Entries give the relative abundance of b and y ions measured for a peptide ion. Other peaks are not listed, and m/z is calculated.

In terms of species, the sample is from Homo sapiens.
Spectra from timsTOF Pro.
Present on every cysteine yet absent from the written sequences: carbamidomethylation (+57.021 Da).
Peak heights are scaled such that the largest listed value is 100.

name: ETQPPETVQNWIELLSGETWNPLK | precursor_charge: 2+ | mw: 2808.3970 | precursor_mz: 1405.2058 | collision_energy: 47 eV
mass;Relative intensity;ion
357.250;100;y3
682.304;60;b6
758.420;18;y6
1010.479;48;b9
1031.516;45;y9
1144.600;58;y10
1257.684;17;y11
END

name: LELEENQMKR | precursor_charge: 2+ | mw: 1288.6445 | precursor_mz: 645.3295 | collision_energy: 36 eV
mass;Relative intensity;ion
243.134;91;b2
434.254;25;y3
562.313;100;y4
614.303;63;b5
676.356;54;y5
805.398;74;y6
934.441;43;y7
1047.525;42;y8
END

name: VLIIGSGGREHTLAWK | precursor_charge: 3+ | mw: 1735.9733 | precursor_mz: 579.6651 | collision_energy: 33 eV
mass;Relative intensity;ion
333.192;80;y2
404.229;100;y3
621.323;41;y11^2+
649.834;87;y12^2+
706.376;73;y13^2+
762.918;73;y14^2+
1241.639;16;y11
END

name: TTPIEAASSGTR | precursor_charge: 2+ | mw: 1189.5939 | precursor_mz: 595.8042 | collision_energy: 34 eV
mass;Relative intensity;ion
507.252;42;y5
542.282;44;b5
578.289;82;y6
649.326;100;y7
778.369;88;y8
891.453;77;y9
988.506;22;y10
END